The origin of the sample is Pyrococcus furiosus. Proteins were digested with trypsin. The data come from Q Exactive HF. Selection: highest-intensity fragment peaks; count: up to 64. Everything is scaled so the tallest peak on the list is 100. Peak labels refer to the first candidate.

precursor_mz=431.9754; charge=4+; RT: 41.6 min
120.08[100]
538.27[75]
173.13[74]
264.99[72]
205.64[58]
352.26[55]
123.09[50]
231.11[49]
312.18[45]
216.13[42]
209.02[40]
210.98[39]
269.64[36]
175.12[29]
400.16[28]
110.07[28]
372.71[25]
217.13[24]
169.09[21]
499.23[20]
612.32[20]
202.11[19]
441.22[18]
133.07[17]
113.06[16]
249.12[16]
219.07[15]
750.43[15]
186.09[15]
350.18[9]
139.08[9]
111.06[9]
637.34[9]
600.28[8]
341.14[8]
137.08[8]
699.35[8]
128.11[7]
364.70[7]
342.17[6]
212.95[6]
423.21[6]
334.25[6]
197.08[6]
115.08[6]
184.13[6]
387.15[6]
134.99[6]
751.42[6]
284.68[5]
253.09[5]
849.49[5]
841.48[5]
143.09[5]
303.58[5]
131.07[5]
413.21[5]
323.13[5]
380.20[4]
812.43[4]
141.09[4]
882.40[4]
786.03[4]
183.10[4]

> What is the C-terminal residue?
Arginine [R].

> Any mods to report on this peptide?
None to report.

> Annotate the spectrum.
Imm-F at 120.08, y4 at 538.27, y2 at 312.18, y4²⁺ at 269.64, y1 at 175.12, internal FDH at 400.16, Imm-H at 110.07, internal FDHV at 499.23, y3 at 441.22, a2 at 249.12, y6 at 750.43, y5 at 637.34, y3-H2O at 423.21, y7 at 849.49

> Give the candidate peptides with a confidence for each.
EFSIFDHVLVPEHR
Match confidence: very high

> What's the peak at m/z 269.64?
At m/z 269.64 the ion is y4²⁺, which denotes the last 4 residues (PEHR), charge 2+.

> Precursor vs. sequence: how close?
With a calculated m/z of 431.9743, the error comes to +2.5 ppm.

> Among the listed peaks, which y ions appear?
y1, y2, y3, y4, y5, y6 and y7.

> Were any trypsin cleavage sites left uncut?
No, none.